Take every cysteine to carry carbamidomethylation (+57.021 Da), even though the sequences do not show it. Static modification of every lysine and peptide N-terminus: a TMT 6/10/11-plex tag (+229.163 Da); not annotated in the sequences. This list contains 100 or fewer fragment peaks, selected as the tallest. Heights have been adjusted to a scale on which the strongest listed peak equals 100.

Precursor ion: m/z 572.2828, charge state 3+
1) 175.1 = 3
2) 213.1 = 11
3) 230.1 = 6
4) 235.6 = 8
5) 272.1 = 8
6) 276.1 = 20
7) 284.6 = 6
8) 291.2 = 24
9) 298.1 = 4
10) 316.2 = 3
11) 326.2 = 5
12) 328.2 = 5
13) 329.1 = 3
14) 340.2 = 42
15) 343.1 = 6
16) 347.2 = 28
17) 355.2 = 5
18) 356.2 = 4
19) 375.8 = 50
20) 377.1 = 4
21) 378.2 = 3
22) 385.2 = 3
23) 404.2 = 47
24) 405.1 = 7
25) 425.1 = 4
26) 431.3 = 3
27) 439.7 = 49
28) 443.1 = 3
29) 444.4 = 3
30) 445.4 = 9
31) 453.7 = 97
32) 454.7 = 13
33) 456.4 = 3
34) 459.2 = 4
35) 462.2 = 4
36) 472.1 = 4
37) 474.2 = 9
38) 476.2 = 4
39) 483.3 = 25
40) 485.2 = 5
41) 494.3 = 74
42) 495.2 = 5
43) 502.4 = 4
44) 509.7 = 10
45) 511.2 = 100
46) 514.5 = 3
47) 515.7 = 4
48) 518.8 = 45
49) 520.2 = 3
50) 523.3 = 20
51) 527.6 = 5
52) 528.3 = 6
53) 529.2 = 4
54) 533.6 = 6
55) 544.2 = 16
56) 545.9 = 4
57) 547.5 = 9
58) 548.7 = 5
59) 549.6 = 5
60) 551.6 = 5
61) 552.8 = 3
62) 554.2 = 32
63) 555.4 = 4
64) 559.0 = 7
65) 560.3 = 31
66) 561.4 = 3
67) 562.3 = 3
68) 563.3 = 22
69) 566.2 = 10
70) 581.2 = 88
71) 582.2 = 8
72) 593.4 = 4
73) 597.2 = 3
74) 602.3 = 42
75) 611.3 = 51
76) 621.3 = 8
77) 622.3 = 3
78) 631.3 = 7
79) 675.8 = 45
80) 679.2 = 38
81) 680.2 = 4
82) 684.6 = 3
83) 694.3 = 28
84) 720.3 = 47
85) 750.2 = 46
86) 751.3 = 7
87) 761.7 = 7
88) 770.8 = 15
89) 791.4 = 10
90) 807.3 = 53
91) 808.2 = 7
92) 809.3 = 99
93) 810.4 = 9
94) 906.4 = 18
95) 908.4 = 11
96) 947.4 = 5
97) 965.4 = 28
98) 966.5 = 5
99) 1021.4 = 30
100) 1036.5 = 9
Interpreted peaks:
  175.1 y1
  276.1 y2
  347.2 y3
  494.3 y4
  581.2 y5
  694.3 y6
  809.3 y7
  908.4 y8
  965.4 y9
  483.3 y9^2
  1036.5 y10
  631.3 y12^2
  679.2 b4
  750.2 b5
  807.3 b6
  906.4 b7
  453.7 b7^2
  1021.4 b8
  511.2 b8^2
  611.3 b10^2
  720.3 b12^2
  770.8 b13^2
  476.2 y4-H2O
  563.3 y5-H2O
  791.4 y7-H2O
  474.2 y9-H2O^2
  509.7 y10-H2O^2
  462.2 b8-H3PO4^2
  602.3 b10-H2O^2
  675.8 b11-H2O^2
  291.2 y5^2 or b4-H3PO4^2
  518.8 y10^2 or b9-H3PO4^2
  566.2 parent-H2O^3
  495.2 y4+i
  582.2 y5+i
  680.2 b4+i
  751.3 b5+i
  808.2 b6+i
  810.4 y7+i
  966.5 y9+i
Leading candidate: GS[Phospho]PQAGVDLSFATR (prob. 0.99)
Mods: phosphorylation on S2; Chemical formula: C68[13C]4H117N19[15N]O26P; Calculated monoisotopic mass: 1713.8290 Da; Explained intensity: 68%; Backbone bonds with an ion: 11 of 13; Source protein: Beta-1-syntrophin (SNTB1, Q13884); Protein positions: 388-401; Species: Homo sapiens; Stretches of unproven order: G1-S2, P3-Q4

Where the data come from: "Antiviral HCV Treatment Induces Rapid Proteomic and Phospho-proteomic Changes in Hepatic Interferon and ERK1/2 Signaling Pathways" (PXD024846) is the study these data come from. The sample material stems from Homo sapiens. Sample details: material: liver biopsy; clinical group: chronic hepatitis C virus infection; treatment: before and after direct-acting antiviral therapy mixed in TMT plex. Mass spectrometer used: Orbitrap Fusion. The fragment scans are low resolution (about ±0.5 m/z).